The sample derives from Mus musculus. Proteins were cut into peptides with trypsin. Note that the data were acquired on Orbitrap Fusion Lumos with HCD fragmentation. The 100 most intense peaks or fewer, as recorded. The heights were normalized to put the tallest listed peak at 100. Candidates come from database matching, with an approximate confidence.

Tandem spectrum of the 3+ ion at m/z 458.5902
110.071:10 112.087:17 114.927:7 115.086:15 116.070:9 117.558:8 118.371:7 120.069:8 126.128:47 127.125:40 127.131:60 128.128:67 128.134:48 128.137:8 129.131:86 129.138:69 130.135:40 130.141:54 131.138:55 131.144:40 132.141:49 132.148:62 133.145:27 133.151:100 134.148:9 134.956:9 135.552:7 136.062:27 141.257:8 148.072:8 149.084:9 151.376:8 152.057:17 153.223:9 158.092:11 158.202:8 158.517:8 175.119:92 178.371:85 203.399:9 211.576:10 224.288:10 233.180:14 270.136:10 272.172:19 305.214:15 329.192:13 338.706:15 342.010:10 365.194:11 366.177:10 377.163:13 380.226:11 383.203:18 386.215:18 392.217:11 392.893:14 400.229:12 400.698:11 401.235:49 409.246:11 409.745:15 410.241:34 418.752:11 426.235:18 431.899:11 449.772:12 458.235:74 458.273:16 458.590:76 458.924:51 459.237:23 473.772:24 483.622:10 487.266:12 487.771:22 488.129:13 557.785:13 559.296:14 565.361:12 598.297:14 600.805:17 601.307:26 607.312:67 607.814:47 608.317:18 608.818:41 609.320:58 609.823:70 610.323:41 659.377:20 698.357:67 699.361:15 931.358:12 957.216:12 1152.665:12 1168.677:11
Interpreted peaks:
ion	m/z
y1	175.119
y3	400.229
y4	487.266
y5	601.307
y6	698.357
b4²⁺	338.706
b7²⁺	487.771
y1-NH3	158.092
y3-NH3	383.203
b4-NH3	659.377
parent³⁺	458.590
imm(R-NH3)	112.087
tag ion	305.214
reporter	126.128
reporter	127.125
reporter	127.131
reporter	128.128
reporter	128.134
reporter	128.137
reporter	129.131
reporter	129.138
reporter	130.135
reporter	130.141
reporter	131.138
reporter	131.144
reporter	132.141
reporter	132.148
reporter	133.145
reporter	133.151
reporter	134.148
parent³⁺ M+1	458.924
y6 M+1	699.361
Putative IDs:
  [TMTpro]-GTGRPNSPQR, very strong
Mods: a TMTpro tag on the N-terminus
Formula: C50[13C]7H97N19[15N]2O18
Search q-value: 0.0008
Precursor neutral mass: 1372.749 Da
Order not shown by the fragments: G1-R4, P8-Q9